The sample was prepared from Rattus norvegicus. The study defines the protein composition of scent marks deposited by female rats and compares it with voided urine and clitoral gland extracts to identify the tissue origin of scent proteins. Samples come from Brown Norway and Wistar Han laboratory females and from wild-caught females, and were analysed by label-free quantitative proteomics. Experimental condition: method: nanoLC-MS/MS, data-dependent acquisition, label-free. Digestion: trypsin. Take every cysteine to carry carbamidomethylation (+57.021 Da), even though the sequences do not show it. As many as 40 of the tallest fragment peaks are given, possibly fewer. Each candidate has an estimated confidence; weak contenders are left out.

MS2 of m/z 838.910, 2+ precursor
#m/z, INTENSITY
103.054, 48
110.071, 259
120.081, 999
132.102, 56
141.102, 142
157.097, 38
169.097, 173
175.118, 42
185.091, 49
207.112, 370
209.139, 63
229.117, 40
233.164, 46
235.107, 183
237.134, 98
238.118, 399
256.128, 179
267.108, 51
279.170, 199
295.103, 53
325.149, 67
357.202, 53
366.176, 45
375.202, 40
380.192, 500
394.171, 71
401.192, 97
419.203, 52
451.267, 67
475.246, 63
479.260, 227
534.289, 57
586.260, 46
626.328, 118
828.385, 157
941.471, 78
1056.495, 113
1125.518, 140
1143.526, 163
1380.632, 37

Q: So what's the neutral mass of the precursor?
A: The neutral mass is 1675.805 Da, from (m/z − 1.00728) × 2.

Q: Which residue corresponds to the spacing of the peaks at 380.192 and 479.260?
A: Peak-to-peak difference 99.068; matches valine (V), residue mass 99.068.

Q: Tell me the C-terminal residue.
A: Leucine or isoleucine, symbol L/I.

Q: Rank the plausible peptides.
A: IEHVFSDLDSPASFI
Posterior probability: 0.99

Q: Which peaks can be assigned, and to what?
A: 120.08 F immonium; 380.19 b3; 238.12 internal SPA-H2O; 207.11 internal FS-CO; 110.07 H immonium; 479.26 b4; 279.17 y2; 235.11 internal FS; 256.13 internal SPA; 169.10 internal PA; 1143.53 b10; 828.39 b7; 141.10 internal PA-CO; 1125.52 b10-H2O; 626.33 b5; 1056.50 b9; 237.13 internal HV; 941.47 b8; 451.27 a4; 209.14 internal HV-CO; 534.29 y5; 132.10 y1; 267.11 internal EH; 185.09 internal SP; 366.18 internal EHV; 229.12 internal DL; 157.10 internal SP-CO; 1380.63 b13-H2O